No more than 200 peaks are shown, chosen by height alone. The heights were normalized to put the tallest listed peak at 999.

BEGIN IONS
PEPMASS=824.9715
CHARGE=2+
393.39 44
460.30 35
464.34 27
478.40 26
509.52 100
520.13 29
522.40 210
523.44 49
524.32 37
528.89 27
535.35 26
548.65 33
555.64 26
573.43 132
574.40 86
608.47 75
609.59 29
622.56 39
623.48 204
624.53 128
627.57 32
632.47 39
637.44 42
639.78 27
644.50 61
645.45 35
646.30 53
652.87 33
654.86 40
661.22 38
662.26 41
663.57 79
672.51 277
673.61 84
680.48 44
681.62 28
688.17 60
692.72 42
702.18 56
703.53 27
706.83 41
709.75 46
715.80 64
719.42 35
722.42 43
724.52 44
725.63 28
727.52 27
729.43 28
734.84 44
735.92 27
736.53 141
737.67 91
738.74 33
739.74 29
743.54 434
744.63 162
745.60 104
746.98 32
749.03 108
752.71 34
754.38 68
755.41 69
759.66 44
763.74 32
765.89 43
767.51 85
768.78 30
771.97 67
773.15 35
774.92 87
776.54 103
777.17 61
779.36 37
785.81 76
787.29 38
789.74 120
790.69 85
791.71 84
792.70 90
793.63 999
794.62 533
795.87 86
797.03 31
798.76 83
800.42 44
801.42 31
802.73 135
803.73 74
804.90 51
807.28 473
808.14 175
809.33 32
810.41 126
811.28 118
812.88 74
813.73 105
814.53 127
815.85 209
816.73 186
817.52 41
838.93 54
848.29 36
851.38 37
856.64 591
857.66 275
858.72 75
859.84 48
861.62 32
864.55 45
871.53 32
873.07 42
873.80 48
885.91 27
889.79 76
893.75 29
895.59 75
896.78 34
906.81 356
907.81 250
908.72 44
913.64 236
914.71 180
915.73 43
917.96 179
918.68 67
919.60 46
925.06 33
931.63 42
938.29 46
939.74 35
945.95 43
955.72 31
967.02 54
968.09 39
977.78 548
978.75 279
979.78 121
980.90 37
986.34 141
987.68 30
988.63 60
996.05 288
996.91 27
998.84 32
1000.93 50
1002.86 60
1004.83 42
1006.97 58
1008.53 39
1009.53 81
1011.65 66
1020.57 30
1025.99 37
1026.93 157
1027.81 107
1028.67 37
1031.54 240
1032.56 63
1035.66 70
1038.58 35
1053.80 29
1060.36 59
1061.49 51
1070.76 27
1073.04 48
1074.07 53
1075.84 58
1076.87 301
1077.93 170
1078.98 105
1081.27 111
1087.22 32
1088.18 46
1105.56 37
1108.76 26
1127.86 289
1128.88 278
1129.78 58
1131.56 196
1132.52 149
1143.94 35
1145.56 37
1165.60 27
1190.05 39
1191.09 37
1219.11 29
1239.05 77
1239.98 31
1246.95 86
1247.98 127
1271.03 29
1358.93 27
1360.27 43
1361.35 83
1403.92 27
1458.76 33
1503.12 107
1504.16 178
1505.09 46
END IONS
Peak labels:
- y7, 793.63
- b9, 856.64
- y9, 977.78
- y7 13C, 794.62
- b8, 743.54
- y8, 906.81
- y10, 1076.87
- b12, 1127.86
- y9 13C, 978.75
- b7, 672.51
- b9 13C, 857.66
- y8 13C, 907.81
- b10, 913.64
- y4, 522.40
- y5, 623.48
- y10 13C, 1077.93
- b8 13C, 744.63
- y6, 736.53
- b6, 573.43
- y15++, 789.74
- y7-NH3, 776.54
- y12, 1246.95
- b7 13C, 673.61
- a7, 644.50
- y4 13C, 523.44
- y3, 393.39
- b5, 460.30
- b14, 1403.92
Peptide: AAM(ox)LGLVALGITEFVK
Certainty: firm, 99%
Next best: n/a
Elemental formula: C76H129N17O21S; Theoretical neutral mass: 1647.9270 Da; Error: +0.9 ppm; Intensity explained: 38%; Bond coverage: 12 of 15; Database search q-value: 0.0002; Neutral mass: 1647.928 Da

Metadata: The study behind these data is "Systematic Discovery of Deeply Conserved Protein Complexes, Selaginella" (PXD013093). Source species: Selaginella moellendorffii. Recorded for this sample: run type: fraction series; material: green tissue; extract: native protein extract, size exclusion chromatography; fraction: SEC fraction 06. Digestion of the proteins employed trypsin. The mass spectrometer used for acquisition was Orbitrap Fusion Lumos. Expect fragment mass errors of up to 0.5 m/z.